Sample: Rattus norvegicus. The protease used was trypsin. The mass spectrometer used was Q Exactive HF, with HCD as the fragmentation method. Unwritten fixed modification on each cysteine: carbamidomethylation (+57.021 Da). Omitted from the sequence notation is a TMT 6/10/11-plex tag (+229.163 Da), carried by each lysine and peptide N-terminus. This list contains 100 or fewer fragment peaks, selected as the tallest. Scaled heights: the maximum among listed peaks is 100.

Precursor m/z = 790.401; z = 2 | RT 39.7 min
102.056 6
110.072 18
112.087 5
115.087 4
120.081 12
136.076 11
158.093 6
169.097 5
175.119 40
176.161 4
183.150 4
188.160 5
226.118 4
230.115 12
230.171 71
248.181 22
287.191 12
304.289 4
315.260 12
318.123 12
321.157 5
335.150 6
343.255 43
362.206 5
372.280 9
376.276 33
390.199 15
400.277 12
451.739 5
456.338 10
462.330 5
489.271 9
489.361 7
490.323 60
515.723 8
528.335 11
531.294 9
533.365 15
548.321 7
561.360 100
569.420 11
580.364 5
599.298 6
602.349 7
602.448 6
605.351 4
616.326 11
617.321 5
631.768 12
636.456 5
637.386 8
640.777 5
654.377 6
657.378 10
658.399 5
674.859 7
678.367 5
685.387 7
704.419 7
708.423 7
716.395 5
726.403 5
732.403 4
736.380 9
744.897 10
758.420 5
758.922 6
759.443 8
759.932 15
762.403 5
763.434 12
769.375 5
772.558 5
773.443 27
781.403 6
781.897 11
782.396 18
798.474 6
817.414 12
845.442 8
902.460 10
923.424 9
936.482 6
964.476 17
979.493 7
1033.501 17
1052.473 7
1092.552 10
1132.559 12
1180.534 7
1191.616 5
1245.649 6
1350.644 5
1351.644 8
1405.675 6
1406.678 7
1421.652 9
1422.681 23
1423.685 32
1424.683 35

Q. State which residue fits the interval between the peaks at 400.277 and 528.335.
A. Observed 128.058, residue mass 128.059, matched to glutamine (Q).

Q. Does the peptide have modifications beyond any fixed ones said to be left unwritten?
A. No.

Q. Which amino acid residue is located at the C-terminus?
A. It is arginine (R).

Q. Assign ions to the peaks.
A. E immonium 102.06, R-NH3 immonium 112.09, F immonium 120.08, y1-NH3 158.09, y1 175.12, cleaved tag 230.17, b1 287.19, y2-NH3 318.12, y2 335.15, a2 372.28, b2 400.28, b3 528.34, y5-NH3 599.30, y5 616.33, b4 657.38, p-H2O++ 781.40, p-NH3++ 781.90, p-NH3++ isotope 782.40, b5 817.41, y7 923.42, a6 936.48, b6 964.48, y8 1052.47, b8 1132.56, y9 1180.53, b9 1245.65, b10 1405.68, b10 isotope 1406.68

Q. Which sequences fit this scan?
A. GLQECFPAICR (confidence 99%)

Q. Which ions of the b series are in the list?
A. b1, b2, b3, b4, b5, b6, b8, b9 and b10.